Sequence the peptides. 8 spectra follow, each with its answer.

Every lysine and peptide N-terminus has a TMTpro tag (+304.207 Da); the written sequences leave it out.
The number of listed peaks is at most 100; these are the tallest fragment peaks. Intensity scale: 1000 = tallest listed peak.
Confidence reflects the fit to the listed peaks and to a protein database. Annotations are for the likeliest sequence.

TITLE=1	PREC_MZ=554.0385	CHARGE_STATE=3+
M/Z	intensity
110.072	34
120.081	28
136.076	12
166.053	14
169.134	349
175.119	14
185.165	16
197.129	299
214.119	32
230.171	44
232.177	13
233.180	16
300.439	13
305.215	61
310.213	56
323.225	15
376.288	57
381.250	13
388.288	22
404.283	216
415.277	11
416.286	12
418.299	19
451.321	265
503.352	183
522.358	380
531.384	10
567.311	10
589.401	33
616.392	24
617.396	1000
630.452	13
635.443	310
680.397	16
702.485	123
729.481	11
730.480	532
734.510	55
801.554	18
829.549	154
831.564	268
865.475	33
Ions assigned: y(1) at 451.321, y(2) at 522.358, y(3) at 635.443, y(4) at 734.510, y(5) at 831.564, y(5)^2+ at 416.286, b(1) at 404.283, b(2) at 503.352, b(3) at 617.396, b(4) at 730.480, b(5) at 829.549, a(1) at 376.288, a(3) at 589.401, a(4) at 702.485, a(5) at 801.554, int VP-CO at 169.134, int VP at 197.129, int VN at 214.119, int IVP at 310.213, int PVIA at 381.250, tag ion at 305.215
Call: VVNIVPVIAK (confident, 99%)
Mass error: -0.4 ppm; Cleavages seen: 9 of 9; Taxon: Homo sapiens; Neutral mass: 1659.094 Da

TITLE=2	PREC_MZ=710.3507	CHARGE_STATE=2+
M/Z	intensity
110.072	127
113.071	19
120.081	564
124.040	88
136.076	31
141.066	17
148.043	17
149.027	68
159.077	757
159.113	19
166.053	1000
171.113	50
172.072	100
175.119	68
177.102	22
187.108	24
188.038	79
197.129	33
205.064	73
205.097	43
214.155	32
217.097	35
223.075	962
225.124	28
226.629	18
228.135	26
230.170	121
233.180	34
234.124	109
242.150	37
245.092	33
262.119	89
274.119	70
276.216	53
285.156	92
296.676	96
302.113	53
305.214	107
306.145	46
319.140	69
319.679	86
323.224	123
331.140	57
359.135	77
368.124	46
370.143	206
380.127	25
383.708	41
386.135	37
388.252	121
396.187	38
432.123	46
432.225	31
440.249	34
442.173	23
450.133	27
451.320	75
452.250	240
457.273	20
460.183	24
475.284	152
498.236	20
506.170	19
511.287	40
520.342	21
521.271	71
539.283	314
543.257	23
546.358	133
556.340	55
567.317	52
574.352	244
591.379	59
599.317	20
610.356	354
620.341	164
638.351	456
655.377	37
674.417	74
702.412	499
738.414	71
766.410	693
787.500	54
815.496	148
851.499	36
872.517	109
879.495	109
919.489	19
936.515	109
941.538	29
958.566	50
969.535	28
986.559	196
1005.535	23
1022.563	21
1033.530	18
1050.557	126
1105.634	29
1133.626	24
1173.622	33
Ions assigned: y(1) at 166.053, y(2) at 223.075, y(3) at 370.143, b(1) at 452.250, b(2) at 539.283, b(3) at 638.351, b(4) at 766.410, b(5) at 879.495, b(6) at 936.515, b(7) at 1050.557, y(1)-H2O at 148.043, y(2)-CH4SO at 159.077, y(2)-H2O at 205.064, y(3)-CH4SO at 306.145, b(2)-CH4SO at 475.284, b(2)-H2O at 521.271, b(3)-CH4SO at 574.352, b(3)-H2O at 620.341, b(4)-CH4SO at 702.412, b(5)-CH4SO at 815.496, b(6)-CH4SO at 872.517, b(6)-NH3 at 919.489, b(7)-CH4SO at 986.559, b(7)-NH3 at 1033.530, b(8)-CH4SO at 1133.626, a(2) at 511.287, a(3) at 610.356, a(4) at 738.414, a(5) at 851.499, a(7) at 1022.563, int SV-CO at 159.113, int LG at 171.113, int GN at 172.072, int FG-CO at 177.102, int SV at 187.108, int FG at 205.097, int QL-CO at 214.155, int VQ at 228.135, int NF-CO at 234.124, int QL at 242.150, int NF at 262.119, int LGN at 285.156, int GNF at 319.140, int LGNF at 432.225, F immonium at 120.081, tag ion at 305.214
Call: M(ox)SVQLGNFGM(ox) (confident, 99%)
Mass error: +0.7 ppm; Cleavages seen: 9 of 9; Taxon: Homo sapiens; Neutral mass: 1418.687 Da

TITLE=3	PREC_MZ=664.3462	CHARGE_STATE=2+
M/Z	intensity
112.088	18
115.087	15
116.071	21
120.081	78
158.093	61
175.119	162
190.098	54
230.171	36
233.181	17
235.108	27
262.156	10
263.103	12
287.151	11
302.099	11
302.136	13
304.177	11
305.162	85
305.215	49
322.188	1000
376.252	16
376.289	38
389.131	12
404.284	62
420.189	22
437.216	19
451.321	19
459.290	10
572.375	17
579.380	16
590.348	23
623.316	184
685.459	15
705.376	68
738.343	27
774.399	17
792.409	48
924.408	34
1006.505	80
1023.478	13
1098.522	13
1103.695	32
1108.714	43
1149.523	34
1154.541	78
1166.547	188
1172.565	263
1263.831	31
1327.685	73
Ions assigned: y(1) at 175.119, y(2) at 322.188, y(3) at 437.216, y(5) at 623.316, y(6) at 738.343, y(8) at 924.408, b(1) at 404.284, b(3) at 590.348, b(4) at 705.376, b(5) at 792.409, b(7) at 1006.505, y(1)-NH3 at 158.093, y(2)-H2O at 304.177, y(2)-NH3 at 305.162, y(3)-NH3 at 420.189, b(5)-H2O at 774.399, a(1) at 376.289, precursor at 1327.685, int DF-CO at 235.108, int DF at 263.103, int GED at 302.099, int DSV at 302.136, int GEDS at 389.131, R-NH3 immonium at 112.088, F immonium at 120.081, tag ion at 305.215
Call: VGEDSVDFR (confident, 99%)
Mass error: +2.9 ppm; Cleavages seen: 7 of 8; Taxon: Homo sapiens; Neutral mass: 1326.678 Da

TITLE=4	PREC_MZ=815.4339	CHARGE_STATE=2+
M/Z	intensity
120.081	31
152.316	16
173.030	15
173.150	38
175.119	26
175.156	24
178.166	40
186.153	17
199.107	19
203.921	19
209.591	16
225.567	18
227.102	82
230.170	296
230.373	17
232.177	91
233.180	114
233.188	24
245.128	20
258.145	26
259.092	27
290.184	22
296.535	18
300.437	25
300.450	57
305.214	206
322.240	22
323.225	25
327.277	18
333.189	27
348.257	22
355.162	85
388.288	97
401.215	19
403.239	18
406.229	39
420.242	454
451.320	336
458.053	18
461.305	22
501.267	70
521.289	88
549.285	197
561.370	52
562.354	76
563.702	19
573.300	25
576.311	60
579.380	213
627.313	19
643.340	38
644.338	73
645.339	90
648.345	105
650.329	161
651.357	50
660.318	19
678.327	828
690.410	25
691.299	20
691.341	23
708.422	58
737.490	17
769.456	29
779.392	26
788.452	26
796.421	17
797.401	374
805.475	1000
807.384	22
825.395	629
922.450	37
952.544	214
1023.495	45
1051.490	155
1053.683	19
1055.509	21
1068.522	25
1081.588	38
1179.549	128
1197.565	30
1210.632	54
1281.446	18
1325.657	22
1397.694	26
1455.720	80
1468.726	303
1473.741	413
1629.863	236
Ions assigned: y(1) at 451.320, y(2) at 579.380, y(3) at 708.422, y(4) at 805.475, y(4)^2+ at 403.239, y(5) at 952.544, y(6) at 1081.588, y(7) at 1210.632, b(1) at 420.242, b(2) at 549.285, b(3) at 678.327, b(4) at 825.395, b(5) at 922.450, b(6) at 1051.490, b(7) at 1179.549, y(2)-H2O at 561.370, y(2)-NH3 at 562.354, y(3)-H2O at 690.410, y(4)-NH3 at 788.452, b(3)-H2O at 660.318, b(4)-H2O at 807.384, a(2) at 521.289, a(3) at 650.329, a(4) at 797.401, a(6) at 1023.495, precursor at 1629.863, int PE-CO at 199.107, int PE at 227.102, int FP at 245.128, int EE at 259.092, int PEQ at 355.162, F immonium at 120.081, tag ion at 305.214
Call: DEEFPEQK (confident, 99%)
Mass error: -0.6 ppm; Cleavages seen: 7 of 7; Taxon: Homo sapiens; Neutral mass: 1628.853 Da

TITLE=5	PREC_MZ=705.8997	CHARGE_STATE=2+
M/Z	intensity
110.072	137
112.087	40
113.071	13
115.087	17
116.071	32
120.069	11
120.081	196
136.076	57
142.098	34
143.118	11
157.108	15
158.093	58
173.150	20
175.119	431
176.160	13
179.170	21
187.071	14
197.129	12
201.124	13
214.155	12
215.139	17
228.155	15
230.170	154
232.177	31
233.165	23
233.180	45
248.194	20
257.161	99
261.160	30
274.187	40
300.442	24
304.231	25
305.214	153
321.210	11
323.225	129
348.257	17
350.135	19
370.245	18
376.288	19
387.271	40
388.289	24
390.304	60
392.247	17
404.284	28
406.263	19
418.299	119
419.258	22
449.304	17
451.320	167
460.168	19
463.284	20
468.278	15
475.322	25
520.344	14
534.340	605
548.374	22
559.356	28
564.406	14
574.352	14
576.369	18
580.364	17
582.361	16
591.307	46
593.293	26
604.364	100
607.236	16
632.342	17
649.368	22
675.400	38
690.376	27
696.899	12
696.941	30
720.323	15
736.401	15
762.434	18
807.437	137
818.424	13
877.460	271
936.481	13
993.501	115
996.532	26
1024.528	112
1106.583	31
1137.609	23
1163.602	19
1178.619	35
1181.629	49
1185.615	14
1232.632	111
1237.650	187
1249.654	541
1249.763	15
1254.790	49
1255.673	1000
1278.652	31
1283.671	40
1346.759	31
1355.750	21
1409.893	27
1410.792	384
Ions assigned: y(1) at 175.119, y(2) at 274.187, y(3) at 387.271, y(4) at 534.340, y(5) at 649.368, y(6) at 736.401, y(7) at 807.437, y(8) at 936.481, y(9) at 993.501, b(1) at 418.299, b(2) at 475.322, b(3) at 604.364, b(4) at 675.400, b(5) at 762.434, b(6) at 877.460, b(7) at 1024.528, b(8) at 1137.609, y(1)-H2O at 157.108, y(1)-NH3 at 158.093, y(2)-NH3 at 257.161, y(3)-NH3 at 370.245, y(5)-NH3 at 632.342, a(1) at 390.304, a(3) at 576.369, a(7) at 996.532, precursor-H2O^2+ at 696.899, precursor at 1410.792, int SDF at 350.135, R-NH3 immonium at 112.087, F immonium at 120.081, tag ion at 305.214
Call: LGEASDFIVR (confident, 99%)
Mass error: +0.7 ppm; Cleavages seen: 9 of 9; Taxon: Homo sapiens; Neutral mass: 1409.785 Da

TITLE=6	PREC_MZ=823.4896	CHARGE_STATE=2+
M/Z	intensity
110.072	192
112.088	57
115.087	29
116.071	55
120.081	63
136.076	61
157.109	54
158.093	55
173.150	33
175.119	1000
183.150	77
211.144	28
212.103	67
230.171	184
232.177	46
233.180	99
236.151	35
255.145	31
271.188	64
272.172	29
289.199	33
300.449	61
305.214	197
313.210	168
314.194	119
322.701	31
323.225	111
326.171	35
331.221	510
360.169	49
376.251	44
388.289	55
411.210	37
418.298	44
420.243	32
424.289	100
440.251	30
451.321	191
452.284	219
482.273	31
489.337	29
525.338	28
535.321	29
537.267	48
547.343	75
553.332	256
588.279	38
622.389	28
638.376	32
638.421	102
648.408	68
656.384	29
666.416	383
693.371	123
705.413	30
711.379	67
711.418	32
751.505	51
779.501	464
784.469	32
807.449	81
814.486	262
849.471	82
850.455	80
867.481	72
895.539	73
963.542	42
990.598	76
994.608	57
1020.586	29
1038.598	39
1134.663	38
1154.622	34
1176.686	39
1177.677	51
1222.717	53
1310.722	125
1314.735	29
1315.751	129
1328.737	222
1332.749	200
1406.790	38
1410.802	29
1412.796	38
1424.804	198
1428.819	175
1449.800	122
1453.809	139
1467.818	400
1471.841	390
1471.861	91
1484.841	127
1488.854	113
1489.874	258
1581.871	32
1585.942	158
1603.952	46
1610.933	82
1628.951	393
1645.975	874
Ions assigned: y(1) at 175.119, y(2) at 331.221, y(5) at 656.384, y(7) at 867.481, b(1) at 452.284, b(2) at 553.332, b(3) at 666.416, b(4) at 779.501, b(6) at 990.598, b(9) at 1315.751, b(10) at 1471.861, y(1)-H2O at 157.109, y(1)-NH3 at 158.093, y(2)-H2O at 313.210, y(2)-NH3 at 314.194, y(5)-H2O at 638.376, y(7)-H2O at 849.471, y(7)-NH3 at 850.455, y(8)-NH3 at 963.542, y(8)-NH3^2+ at 482.273, y(10)-H2O at 1176.686, y(10)-NH3 at 1177.677, b(2)-H2O at 535.321, b(3)-H2O at 648.408, a(1) at 424.289, a(2) at 525.338, a(3) at 638.421, a(4) at 751.505, precursor-H2O^2+ at 814.486, precursor at 1645.975, int PLD at 326.171, int PNPLD at 537.267, int PNPLDR at 693.371, R-NH3 immonium at 112.088, F immonium at 120.081, tag ion at 305.214
Call: FTIIPNPLDRR (confident, 99%)
Mass error: +0.6 ppm; Cleavages seen: 7 of 10; Taxon: Homo sapiens; Neutral mass: 1644.965 Da

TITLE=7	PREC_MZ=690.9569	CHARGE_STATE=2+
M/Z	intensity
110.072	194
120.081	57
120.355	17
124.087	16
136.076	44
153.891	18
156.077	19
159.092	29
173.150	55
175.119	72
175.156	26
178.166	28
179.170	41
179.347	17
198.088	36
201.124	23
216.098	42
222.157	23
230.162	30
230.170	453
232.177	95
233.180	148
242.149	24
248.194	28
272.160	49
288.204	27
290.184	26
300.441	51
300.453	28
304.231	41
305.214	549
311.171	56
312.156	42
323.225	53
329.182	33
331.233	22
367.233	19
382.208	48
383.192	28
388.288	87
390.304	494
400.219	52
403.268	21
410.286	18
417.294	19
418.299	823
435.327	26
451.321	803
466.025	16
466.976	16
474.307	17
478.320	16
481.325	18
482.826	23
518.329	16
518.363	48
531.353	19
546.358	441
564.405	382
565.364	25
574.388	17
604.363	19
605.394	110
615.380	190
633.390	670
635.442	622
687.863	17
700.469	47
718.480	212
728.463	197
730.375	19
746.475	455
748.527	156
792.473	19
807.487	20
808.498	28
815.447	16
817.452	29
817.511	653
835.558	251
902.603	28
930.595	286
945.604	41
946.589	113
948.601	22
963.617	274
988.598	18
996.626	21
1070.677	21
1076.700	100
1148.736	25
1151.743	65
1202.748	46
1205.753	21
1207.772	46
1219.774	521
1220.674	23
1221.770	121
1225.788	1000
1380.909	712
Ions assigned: y(1) at 451.321, y(2) at 564.405, y(3) at 635.442, y(4) at 748.527, y(5) at 835.558, y(6) at 963.617, b(1) at 418.299, b(2) at 546.358, b(3) at 633.390, b(4) at 746.475, b(5) at 817.511, b(6) at 930.595, y(6)-H2O at 945.604, y(6)-NH3 at 946.589, b(3)-H2O at 615.380, b(4)-H2O at 728.463, a(1) at 390.304, a(2) at 518.363, a(3) at 605.394, a(4) at 718.480, a(6) at 902.603, precursor at 1380.909, int QS-H2O at 198.088, int SI at 201.124, int QS at 216.098, int SIA at 272.160, int QSI-H2O at 311.171, int QSI at 329.182, int QSIA at 400.219, tag ion at 305.214
Call: IQSIALK (confident, 99%)
Mass error: -0.4 ppm; Cleavages seen: 6 of 6; Taxon: Homo sapiens; Neutral mass: 1379.899 Da

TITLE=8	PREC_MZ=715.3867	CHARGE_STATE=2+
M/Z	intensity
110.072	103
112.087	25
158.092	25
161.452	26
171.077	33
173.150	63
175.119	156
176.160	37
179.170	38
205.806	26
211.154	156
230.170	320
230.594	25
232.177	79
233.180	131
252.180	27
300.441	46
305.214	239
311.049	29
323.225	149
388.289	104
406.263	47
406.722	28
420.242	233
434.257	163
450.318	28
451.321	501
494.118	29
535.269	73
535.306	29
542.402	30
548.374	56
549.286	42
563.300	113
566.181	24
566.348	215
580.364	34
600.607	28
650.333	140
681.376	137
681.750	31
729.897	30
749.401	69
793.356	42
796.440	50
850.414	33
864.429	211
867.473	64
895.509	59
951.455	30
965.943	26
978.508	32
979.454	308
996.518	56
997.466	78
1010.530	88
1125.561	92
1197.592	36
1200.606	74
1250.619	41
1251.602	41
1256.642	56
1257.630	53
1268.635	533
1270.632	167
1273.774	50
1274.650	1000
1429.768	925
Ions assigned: y(1) at 451.321, y(2) at 566.348, y(3) at 681.376, y(5) at 867.473, y(6) at 996.518, b(1) at 434.257, b(2) at 563.300, b(3) at 650.333, b(4) at 749.401, b(5) at 864.429, b(6) at 979.454, y(6)-H2O at 978.508, a(1) at 406.263, a(2) at 535.306, a(6) at 951.455, precursor at 1429.768, tag ion at 305.214
Call: EESVDDK (confident, 99%)
Mass error: -0.3 ppm; Cleavages seen: 6 of 6; Taxon: Homo sapiens; Neutral mass: 1428.759 Da

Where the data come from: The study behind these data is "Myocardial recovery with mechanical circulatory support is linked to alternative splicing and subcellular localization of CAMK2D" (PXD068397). Species: Homo sapiens. The study seeks molecular signatures of myocardial recovery (reverse remodeling) after left ventricular assist device support in heart failure. Paired pre- and post-LVAD myocardial samples from responders and non-responders, plus non-failing control hearts, were profiled by RNA-seq and TMT proteomics and phosphoproteomics, with follow-up in rodent cardiomyocytes and engineered heart tissues. The proteins were cleaved with trypsin. The mass spectrometer used for acquisition was Q Exactive HF-X. Peaks come from MaxQuant's processed lists, in which most multiply charged fragments are given as 1+.